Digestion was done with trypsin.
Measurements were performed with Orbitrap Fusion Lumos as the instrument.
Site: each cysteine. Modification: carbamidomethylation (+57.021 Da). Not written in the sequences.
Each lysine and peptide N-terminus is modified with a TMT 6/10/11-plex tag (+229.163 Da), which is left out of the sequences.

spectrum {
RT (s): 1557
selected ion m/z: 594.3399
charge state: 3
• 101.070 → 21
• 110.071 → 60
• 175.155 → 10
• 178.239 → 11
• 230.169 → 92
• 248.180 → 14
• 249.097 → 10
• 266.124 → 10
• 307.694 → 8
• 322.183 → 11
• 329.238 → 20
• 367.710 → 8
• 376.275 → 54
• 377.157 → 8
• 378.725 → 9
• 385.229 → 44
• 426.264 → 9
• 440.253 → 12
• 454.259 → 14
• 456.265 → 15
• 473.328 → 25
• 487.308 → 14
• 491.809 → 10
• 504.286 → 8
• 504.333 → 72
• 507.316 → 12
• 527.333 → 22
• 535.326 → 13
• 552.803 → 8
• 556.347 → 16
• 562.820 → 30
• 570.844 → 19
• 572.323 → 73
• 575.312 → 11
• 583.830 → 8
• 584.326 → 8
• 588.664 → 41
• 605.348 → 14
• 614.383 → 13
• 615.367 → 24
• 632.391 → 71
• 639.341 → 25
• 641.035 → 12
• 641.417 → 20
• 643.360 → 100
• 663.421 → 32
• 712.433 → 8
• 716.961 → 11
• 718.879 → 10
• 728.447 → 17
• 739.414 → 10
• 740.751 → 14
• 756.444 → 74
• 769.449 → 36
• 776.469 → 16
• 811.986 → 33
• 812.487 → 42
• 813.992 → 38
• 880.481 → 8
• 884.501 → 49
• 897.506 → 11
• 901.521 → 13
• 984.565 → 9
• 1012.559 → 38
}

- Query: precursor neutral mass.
  It comes to 1779.998 Da, via (m/z − 1.00728) × 3.

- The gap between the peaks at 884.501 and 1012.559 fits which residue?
  Difference 128.058, in line with glutamine (Q) (residue mass 128.059).

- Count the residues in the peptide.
  11 residues.

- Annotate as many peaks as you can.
  101.070 (immonium Q), 110.071 (immonium H), 230.169 (whole tag), 266.124 (QH internal), 329.238 (b1), 376.275 (y1), 385.229 (y4(2+)), 487.308 (y2-NH3), 504.333 (y2), 572.323 (b3), 575.312 (b8(2+)), 588.664 (p-NH3(3+)), 605.348 (y8(2+)), 614.383 (y3-H2O), 615.367 (y3-NH3), 632.391 (y3), 639.341 (b9(2+)), 643.360 (b4), 728.447 (a5), 739.414 (b5-NH3), 756.444 (b5), 769.449 (y4), 880.481 (y5-NH3), 884.501 (b6), 897.506 (y5), 984.565 (a7), 1012.559 (b7)

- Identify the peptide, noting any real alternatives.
  VQDAIQQHQQK
Probability: 99%
Lower-ranked matches: none